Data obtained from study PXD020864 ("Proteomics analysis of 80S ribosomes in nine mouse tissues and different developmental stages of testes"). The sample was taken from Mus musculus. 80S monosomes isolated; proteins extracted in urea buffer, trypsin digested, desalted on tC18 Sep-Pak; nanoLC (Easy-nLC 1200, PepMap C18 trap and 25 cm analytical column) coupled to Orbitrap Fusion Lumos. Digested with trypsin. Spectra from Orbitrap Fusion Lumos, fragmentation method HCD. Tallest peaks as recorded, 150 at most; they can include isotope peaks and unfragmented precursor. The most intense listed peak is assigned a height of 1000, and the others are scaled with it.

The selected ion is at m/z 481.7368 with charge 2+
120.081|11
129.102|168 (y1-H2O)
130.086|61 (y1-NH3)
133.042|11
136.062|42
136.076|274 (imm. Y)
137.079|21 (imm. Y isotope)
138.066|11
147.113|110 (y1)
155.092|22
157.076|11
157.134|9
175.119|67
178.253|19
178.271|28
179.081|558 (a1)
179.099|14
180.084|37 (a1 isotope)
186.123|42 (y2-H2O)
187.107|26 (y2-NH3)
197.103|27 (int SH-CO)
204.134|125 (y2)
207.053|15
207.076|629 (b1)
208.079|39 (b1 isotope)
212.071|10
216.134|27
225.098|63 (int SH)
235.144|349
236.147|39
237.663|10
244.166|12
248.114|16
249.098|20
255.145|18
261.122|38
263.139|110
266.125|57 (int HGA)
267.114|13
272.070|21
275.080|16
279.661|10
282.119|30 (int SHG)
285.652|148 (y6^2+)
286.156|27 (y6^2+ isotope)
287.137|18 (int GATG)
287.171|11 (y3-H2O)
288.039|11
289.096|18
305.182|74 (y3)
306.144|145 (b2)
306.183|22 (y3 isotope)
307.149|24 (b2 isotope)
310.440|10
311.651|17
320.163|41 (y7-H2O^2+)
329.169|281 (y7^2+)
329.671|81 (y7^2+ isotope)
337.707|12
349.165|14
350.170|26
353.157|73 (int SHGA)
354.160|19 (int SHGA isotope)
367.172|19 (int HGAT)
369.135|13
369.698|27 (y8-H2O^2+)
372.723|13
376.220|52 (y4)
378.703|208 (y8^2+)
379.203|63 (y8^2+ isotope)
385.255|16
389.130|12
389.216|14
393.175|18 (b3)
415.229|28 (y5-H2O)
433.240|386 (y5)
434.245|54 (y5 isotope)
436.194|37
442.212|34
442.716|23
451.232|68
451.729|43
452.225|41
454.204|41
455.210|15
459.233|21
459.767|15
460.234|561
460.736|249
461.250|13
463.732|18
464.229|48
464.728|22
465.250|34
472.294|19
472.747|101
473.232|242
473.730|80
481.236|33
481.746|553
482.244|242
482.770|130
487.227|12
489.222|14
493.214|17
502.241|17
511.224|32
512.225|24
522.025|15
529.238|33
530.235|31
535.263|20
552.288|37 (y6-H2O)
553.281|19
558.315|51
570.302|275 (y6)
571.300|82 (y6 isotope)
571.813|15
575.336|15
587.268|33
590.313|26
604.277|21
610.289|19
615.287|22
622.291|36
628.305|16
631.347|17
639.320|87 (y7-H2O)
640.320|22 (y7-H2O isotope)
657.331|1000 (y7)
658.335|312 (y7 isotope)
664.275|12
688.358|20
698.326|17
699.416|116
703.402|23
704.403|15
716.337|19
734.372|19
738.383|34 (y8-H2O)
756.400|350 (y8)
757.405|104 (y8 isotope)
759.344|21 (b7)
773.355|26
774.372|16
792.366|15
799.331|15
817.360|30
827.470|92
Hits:
1. [Carbamyl]-YVSHGATGK (confidence 90%)
PTMs: carbamylation on the N-terminus
Molecular formula: C41H63N13O14
Monoisotopic mass: 961.4617 Da
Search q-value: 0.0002
From protein: Argininosuccinate synthase (Ass1, P16460)
Position in protein: 113-121
Organism: Mus musculus
Order taken from the database: none